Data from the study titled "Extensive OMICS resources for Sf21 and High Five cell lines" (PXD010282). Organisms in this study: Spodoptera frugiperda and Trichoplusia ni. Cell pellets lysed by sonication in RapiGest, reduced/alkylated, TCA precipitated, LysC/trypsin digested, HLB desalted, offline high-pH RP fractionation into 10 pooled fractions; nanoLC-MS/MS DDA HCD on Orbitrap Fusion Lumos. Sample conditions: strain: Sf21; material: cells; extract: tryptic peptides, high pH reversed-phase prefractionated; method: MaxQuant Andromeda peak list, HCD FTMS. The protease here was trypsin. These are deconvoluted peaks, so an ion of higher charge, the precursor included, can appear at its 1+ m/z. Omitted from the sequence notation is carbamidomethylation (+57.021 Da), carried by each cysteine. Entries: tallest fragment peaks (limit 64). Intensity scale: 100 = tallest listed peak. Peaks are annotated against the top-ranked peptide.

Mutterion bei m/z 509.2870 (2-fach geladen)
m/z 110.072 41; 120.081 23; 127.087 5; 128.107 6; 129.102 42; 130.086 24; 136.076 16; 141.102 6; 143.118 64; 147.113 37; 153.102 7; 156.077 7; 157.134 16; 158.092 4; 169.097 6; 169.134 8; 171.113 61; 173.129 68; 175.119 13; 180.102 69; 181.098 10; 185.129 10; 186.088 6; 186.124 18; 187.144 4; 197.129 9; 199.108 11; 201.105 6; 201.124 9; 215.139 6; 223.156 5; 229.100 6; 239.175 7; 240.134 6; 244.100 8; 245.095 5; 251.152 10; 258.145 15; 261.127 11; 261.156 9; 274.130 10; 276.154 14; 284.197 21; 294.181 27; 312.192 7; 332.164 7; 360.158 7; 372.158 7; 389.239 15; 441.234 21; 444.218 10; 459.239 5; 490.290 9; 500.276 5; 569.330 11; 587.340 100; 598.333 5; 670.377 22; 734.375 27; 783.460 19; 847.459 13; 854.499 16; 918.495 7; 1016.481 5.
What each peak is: 147.11 (y1); 276.15 (y2); 389.24 (y3); 490.29 (y4); 587.34 (y5); 734.38 (y6); 847.46 (y7); 918.50 (y8); 171.11 (b2); 284.20 (b3); 129.10 (y1-18); 130.09 (y1-17); 258.15 (y2-18); 569.33 (y5-18); 670.38 (y6-64); 783.46 (y7-64); 854.50 (y8-64); 153.10 (b2-18); 143.12 (a2); 500.28 (prec-18^2); 294.18 (internal-PTL-18); 312.19 (internal-PTL); 332.16 (internal-ALM[+15.9949]); 441.23 (internal-PTLE)
Suggested sequence: VALM[+15.9949]PTLEK [very high, 99%]
Formula: C45H80N10O14S
Bonds covered: 8 of 8
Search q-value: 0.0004